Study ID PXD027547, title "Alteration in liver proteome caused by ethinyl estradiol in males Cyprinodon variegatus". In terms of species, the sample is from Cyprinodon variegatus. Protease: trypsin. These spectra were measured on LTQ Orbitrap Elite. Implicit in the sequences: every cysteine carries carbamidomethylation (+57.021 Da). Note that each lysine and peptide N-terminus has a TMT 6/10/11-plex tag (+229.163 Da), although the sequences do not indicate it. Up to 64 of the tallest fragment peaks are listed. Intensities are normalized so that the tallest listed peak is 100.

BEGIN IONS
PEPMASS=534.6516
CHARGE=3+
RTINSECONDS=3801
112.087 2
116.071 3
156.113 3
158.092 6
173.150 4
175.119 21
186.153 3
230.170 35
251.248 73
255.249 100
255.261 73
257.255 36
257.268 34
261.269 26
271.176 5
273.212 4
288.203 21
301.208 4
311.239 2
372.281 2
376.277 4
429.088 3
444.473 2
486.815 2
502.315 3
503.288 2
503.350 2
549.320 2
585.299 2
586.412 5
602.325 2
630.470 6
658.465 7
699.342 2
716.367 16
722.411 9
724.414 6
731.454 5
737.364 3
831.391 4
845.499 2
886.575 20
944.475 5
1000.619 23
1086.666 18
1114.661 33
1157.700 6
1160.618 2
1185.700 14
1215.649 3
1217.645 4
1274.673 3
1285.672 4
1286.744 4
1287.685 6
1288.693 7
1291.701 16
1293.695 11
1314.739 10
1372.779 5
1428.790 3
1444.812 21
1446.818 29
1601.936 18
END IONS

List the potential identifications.
AKLDNNAELR
Match confidence: very strong

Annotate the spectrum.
{"112.087": "Imm-R-17", "158.092": "y1-17", "175.119": "y1", "230.170": "whole tag", "271.176": "y2-17", "273.212": "a1", "288.203": "y2", "301.208": "b1", "549.320": "b6-17(2+)", "585.299": "y5-17", "602.325": "y5", "630.470": "a2", "658.465": "b2", "699.342": "y6-17", "716.367": "y6", "831.391": "y7", "886.575": "b4", "944.475": "y8", "1000.619": "b5", "1086.666": "a6", "1114.661": "b6", "1157.700": "a7", "1185.700": "b7", "1286.744": "a8", "1314.739": "b8", "1601.936": "precursor"}